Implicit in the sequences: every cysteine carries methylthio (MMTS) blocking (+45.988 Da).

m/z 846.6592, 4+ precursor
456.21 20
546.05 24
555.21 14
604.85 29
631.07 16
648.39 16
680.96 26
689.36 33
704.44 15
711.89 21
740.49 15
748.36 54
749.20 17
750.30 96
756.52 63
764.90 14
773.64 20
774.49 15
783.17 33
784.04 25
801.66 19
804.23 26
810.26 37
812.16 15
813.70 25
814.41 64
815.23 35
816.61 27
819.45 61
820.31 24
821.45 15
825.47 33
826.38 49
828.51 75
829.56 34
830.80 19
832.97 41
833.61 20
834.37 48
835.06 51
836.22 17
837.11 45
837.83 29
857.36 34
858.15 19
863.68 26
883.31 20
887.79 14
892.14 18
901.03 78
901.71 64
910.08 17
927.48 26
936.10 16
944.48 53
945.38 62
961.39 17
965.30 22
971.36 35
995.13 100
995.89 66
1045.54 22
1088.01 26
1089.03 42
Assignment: QSSGLYSLSSVVSVTSSSQPVTCNVAHPATNTK via the M+1 peak
Assignment confidence: moderate
Competing matches: QSSGLYSLSSVVSVTSSSQPVTCN[+0.9840]VAHPATNTK, very low
Precursor neutral mass: 3382.608 Da (M+1 peak)
Matched peaks (best match): b5-NH3 (456.21), y16^2 (857.36), y17^2 (901.03), y18^2 (944.48), y19^2 (995.13), y21^2 (1088.01)

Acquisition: Species in the dataset: Caenorhabditis elegans and Homo sapiens. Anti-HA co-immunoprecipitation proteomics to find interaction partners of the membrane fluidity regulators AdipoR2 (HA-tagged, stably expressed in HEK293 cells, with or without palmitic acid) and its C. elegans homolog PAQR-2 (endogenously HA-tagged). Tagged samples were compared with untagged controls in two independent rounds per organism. Sample details: material: whole worms; genotype: HA::PAQR-2 (endogenous tag); extract: anti-HA immunoprecipitate; method: Orbitrap Fusion, CID ion trap. Peptides were generated by digestion with trypsin. Fragmentation method: CID. Expect fragment mass errors of up to 0.5 m/z.